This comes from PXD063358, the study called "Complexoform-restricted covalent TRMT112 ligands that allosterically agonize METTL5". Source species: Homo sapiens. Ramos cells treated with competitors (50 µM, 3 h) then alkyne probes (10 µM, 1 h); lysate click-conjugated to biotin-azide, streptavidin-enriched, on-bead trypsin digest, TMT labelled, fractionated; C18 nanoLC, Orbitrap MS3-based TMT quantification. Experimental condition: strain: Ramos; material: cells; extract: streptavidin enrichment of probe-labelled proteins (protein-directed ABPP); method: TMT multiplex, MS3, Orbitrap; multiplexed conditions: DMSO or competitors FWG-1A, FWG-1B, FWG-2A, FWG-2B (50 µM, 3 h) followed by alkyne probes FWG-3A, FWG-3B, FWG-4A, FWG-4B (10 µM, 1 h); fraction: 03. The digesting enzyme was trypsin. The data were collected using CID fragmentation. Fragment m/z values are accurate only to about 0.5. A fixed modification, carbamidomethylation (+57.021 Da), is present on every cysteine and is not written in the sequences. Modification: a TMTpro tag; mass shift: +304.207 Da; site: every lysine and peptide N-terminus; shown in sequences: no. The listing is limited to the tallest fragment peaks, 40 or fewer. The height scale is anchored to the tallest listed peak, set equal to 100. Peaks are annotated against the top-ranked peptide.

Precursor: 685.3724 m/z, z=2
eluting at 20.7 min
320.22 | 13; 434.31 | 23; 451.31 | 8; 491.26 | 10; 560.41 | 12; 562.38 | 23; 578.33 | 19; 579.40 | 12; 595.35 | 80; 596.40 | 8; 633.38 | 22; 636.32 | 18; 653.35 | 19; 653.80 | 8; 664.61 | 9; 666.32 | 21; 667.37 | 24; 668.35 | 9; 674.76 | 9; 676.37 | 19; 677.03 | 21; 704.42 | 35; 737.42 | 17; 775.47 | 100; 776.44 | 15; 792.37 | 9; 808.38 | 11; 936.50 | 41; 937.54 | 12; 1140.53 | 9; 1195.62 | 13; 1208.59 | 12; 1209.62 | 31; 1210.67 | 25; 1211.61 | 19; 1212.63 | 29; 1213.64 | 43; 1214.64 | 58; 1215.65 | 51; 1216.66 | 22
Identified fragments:
595.35  y_5
666.32  y_6 +A
737.42  y_7 +A
808.38  y_8 +A
936.50  y_10 +GA
434.31  b_1 +E
491.26  b_2 +G
562.38  b_3 +A
633.38  b_4 +A
704.42  b_5 +A
775.47  b_6 +A
1195.62  b_10
578.33  y_5-NH3
676.37  p-H2O++
596.40  y_5 isotope
776.44  b_6 isotope
937.54  y_10 isotope
Peptide call: EGAAAAPPPER
Est. probability: 0.99
PTMs: only the fixed ones
Chemical formula: C53[13C]7H97N15[15N]2O19
Precursor error: -1.4 ppm
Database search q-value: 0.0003
From protein: Endoplasmic reticulum metallopeptidase 1 (ERMP1, Q7Z2K6)
Residues: 21-31
Taxon: Homo sapiens
Measured neutral mass: 1368.730 Da